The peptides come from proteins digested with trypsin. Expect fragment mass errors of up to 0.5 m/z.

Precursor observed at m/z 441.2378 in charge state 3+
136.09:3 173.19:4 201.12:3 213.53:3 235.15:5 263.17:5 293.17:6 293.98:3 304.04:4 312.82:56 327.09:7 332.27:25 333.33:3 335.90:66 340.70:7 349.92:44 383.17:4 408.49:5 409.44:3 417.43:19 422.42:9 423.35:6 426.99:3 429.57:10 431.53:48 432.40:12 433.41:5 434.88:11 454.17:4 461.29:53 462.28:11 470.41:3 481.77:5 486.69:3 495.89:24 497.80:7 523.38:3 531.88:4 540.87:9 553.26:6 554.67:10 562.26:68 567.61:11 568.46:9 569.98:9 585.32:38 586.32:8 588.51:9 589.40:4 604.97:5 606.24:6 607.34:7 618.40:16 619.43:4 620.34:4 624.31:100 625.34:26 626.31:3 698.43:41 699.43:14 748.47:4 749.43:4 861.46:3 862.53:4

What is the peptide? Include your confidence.
LKLDDIYEGQK
How sure: 0.99

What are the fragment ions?
136.09 immonium Y; 293.17 b5 2+; 312.82 y5 2+; 332.27 y3; 349.92 b6 2+; 422.42 b7-H2O 2+; 431.53 b7 2+; 461.29 y4; 462.28 y4 iso1; 470.41 b4; 495.89 b8 2+; 540.87 y9 2+; 585.32 b5; 586.32 b5 iso1; 588.51 b10 2+; 604.97 y10 2+; 607.34 y5-NH3; 624.31 y5; 625.34 y5 iso1; 698.43 b6; 699.43 b6 iso1; 861.46 b7

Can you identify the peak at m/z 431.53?
m/z 431.53 represents b7 2+, namely the first 7 residues (LKLDDIY), charge 2+.